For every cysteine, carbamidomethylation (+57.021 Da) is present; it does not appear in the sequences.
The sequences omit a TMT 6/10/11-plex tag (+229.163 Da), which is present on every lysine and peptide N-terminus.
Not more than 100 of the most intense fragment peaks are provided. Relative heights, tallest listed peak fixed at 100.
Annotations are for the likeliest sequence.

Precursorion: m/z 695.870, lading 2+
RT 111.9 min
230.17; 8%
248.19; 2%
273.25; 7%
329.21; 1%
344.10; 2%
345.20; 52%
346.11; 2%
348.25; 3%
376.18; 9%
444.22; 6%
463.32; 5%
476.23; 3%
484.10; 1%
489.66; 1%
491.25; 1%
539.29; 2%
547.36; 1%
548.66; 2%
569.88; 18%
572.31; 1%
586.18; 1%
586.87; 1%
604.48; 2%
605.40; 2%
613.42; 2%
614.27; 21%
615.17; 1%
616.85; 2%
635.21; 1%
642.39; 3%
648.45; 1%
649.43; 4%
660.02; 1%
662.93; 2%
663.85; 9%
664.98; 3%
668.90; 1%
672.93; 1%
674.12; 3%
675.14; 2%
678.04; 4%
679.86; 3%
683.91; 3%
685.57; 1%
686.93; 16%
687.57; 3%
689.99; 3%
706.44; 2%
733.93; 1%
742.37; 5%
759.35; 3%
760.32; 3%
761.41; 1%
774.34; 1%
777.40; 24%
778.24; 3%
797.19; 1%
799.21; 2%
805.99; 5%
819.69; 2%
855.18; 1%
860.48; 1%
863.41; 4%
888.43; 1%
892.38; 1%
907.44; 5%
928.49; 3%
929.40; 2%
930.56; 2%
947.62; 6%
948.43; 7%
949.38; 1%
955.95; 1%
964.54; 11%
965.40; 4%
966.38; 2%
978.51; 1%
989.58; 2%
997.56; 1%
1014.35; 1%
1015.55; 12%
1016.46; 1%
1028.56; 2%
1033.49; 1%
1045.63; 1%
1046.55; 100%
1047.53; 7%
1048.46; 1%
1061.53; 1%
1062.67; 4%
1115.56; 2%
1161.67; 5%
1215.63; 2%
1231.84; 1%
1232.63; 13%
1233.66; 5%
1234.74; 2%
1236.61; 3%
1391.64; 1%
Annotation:
ion	m/z
y1	376.18
y2	463.32
y3	649.43
y4	777.40
y6	989.58
y7	1046.55
b1	345.20
b4	614.27
b5	742.37
b6	928.49
b7	1015.55
y4-H2O	759.35
p-H2O++	686.93
b4 isotope	615.17
y4 isotope	778.24
b7 isotope	1016.46
y7 isotope	1047.53
First choice: N(+0.98)GPDQWSK
Confidence: confident, 98%
Formula: C56[13C]8H97N13[15N]2O19 | Cleavages seen: 6 of 7 | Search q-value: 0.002

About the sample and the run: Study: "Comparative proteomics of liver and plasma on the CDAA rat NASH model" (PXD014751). The biological material was derived from Rattus norvegicus. Conditions of this sample: strain: Han Wistar (RjHan:WI); time: 12 weeks on diet; diet: CDAA and CSAA animals mixed in one TMT plex. Enzymatic digestion was performed using trypsin. The fragmentation method was CID, and the measurements were made on Orbitrap Fusion Lumos. Fragment m/z values are accurate only to about 0.5.